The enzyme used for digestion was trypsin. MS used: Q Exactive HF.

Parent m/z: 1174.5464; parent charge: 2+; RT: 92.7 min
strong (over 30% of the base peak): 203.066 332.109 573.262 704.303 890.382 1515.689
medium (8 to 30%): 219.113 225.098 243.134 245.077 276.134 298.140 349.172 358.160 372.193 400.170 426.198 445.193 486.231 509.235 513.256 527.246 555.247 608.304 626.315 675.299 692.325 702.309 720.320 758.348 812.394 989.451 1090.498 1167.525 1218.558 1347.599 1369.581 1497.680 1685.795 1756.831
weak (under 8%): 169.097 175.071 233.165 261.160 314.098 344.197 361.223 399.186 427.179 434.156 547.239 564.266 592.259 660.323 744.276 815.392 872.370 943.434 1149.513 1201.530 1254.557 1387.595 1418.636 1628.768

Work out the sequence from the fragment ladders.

For precursor m/z 1174.5464 and charge 2+: neutral mass 2347.078 Da.

y ions read from the C-terminal end; the starting point is water plus a proton (19.018):
y ion 349.172: +330.154 = a gap, not read here
y ion 486.231: +137.059 = H
y ion 573.262: +87.031 = S
y ion 704.303: +131.041 = M
y ion 890.382: +186.079 = W
y ion 989.451: +99.069 = V
y ion 1090.498: +101.047 = T
y ion 1218.558: +128.060 = Q
y ion 1347.599: +129.041 = E
y ion 1418.636: +71.037 = A
y ion 1515.689: +97.053 = P
y ion 1628.768: +113.079 = L/I
y ion 1685.795: +57.027 = G
y ion 1756.831: +71.036 = A
From: last y ion; to: whole peptide (MH+); difference: 591.25 = a gap, not read here

b series, N-terminal residue first, counted from a proton (1.007):
b2 203.066: +202.059 = a gap, perhaps A + M, or D + S
b3 332.109: +129.043 = E
b4 445.193: +113.084 = L/I
b5 592.259: +147.066 = F
b ion 720.320: +128.061 = a gap, perhaps Q, or A + G

From these steps alone: <202.059>ELFAGLPAEQTVWMSH<330.154>. L stands for leucine or isoleucine, which have the same mass.

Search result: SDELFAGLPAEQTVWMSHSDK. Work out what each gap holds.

Gap 202.059 -> SD (202.059)
Gap 330.154 -> SDK (330.154)
Calculated mass 2347.079 Da; observed 2347.078 Da.

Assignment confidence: 0.99
Fragment matches:
349.172  y3
486.231  y4
573.262  y5
704.303  y6
890.382  y7
989.451  y8
1090.498  y9
1218.558  y10
1347.599  y11
1418.636  y12
1515.689  y13
758.348  y13(2+)
1628.768  y14
1685.795  y15
1756.831  y16
203.066  b2
332.109  b3
445.193  b4
592.259  b5
720.320  b7
555.247  y5-H2O
872.370  y7-H2O
1201.530  y10-NH3
1497.680  y13-H2O
314.098  b3-H2O
427.179  b4-H2O
702.309  b7-H2O
815.392  b8-H2O
175.071  a2
564.266  a5
692.325  a7
169.097  internal PA
219.113  internal FA
225.098  internal SH
233.165  internal LF-CO
243.134  internal EL
245.077  internal DE
261.160  internal LF
276.134  internal FAG
298.140  internal PAE
358.160  internal DEL
426.198  internal PAEQ
527.246  internal PAEQT
626.315  internal PAEQTV